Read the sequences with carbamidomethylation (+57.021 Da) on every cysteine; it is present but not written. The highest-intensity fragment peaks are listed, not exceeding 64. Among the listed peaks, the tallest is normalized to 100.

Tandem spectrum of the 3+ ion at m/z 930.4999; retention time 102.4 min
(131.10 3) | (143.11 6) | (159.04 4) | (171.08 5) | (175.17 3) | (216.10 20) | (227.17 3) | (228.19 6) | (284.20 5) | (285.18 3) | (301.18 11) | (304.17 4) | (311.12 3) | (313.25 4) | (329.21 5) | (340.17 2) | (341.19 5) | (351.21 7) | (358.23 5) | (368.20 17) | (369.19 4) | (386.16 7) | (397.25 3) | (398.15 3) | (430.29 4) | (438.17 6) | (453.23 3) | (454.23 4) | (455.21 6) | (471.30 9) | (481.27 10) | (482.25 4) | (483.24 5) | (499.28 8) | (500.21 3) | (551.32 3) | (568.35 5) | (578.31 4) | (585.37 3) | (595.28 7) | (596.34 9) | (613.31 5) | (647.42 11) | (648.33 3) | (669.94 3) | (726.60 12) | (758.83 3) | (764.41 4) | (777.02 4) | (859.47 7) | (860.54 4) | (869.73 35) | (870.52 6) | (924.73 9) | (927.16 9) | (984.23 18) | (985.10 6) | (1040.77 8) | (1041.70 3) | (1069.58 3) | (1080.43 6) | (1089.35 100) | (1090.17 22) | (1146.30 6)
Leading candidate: SAGLGLNPINDGQTLRLPIPDLTEER [0.99]
Mods: none
Precursor error: +2.1 ppm
Share of listed intensity explained: 70%
Bonds covered: 16 of 25
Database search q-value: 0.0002
Source protein: Ribosome-recycling factor (frr, A0A147I209)
Measured neutral mass: 2788.478 Da
Labelled peaks:
(131.10 3) "a2" | (143.11 6) "unassigned" | (159.04 4) "b2" | (171.08 5) "unassigned" | (175.17 3) "y1" | (216.10 20) "b3" | (227.17 3) "unassigned" | (228.19 6) "unassigned" | (284.20 5) "unassigned" | (285.18 3) "unassigned" | (301.18 11) "a4" | (304.17 4) "y2" | (311.12 3) "b4-18" | (313.25 4) "unassigned" | (329.21 5) "b4" | (340.17 2) "unassigned" | (341.19 5) "unassigned" | (351.21 7) "unassigned" | (358.23 5) "a5" | (368.20 17) "b5-18" | (369.19 4) "b5-18 M+1" | (386.16 7) "b5" | (397.25 3) "unassigned" | (398.15 3) "unassigned" | (430.29 4) "unassigned" | (438.17 6) "unassigned" | (453.23 3) "unassigned" | (454.23 4) "unassigned" | (455.21 6) "unassigned" | (471.30 9) "a6" | (481.27 10) "b6-18" | (482.25 4) "b6-18 M+1" | (483.24 5) "unassigned" | (499.28 8) "b6" | (500.21 3) "b6 M+1" | (551.32 3) "unassigned" | (568.35 5) "unassigned" | (578.31 4) "unassigned" | (585.37 3) "a7" | (595.28 7) "b7-18" | (596.34 9) "b7-17" | (613.31 5) "b7" | (647.42 11) "y5" | (648.33 3) "y5 M+1" | (669.94 3) "unassigned" | (726.60 12) "unassigned" | (758.83 3) "unassigned" | (764.41 4) "unassigned" | (777.02 4) "y13(2+)" | (859.47 7) "y7" | (860.54 4) "y7 M+1" | (869.73 35) "y15(2+)" | (870.52 6) "unassigned" | (924.73 9) "prec-18(3+)" | (927.16 9) "y16(2+)" | (984.23 18) "y17(2+)" | (985.10 6) "unassigned" | (1040.77 8) "y18(2+)" | (1041.70 3) "unassigned" | (1069.58 3) "y9" | (1080.43 6) "unassigned" | (1089.35 100) "y19(2+)" | (1090.17 22) "unassigned" | (1146.30 6) "y20(2+)"

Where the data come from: The study's record names Rhizobium sp. Leaf68 and Sphingomonas sp. Leaf257. Proteins were digested with trypsin. Mass spectrometer Orbitrap Fusion, fragmentation HCD. Fragment masses are of low resolution, good to about 0.5 m/z.